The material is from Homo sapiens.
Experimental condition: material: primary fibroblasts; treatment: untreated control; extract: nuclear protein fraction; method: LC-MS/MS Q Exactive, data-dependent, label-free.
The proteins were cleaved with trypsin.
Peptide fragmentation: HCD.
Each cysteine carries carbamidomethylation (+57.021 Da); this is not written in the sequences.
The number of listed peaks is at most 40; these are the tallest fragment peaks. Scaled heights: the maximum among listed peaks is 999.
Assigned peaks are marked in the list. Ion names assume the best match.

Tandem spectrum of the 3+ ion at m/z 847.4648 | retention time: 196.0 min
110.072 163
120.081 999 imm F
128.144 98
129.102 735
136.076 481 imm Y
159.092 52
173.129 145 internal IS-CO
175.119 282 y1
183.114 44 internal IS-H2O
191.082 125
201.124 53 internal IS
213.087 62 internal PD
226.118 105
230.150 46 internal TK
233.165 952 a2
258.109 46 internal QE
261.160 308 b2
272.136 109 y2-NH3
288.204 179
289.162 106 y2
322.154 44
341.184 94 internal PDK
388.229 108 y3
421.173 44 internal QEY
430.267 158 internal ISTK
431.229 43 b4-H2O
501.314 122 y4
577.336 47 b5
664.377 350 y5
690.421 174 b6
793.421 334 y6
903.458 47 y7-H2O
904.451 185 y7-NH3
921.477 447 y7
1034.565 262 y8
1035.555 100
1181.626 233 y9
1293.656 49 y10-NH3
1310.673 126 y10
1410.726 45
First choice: FISTKLPDKTVEFLQEYIVNR
Posterior probability: 99%
Formula: C118H186N28O34 | Calculated mass: 2539.3686 Da | Error: +1.6 ppm | Bond coverage: 13 of 20 | Protein match: A-kinase anchor protein 8 (AKAP8, O43823) | Protein's organism: Homo sapiens | Residues the ladder does not order: F1-I2, S3-K5, P7-V11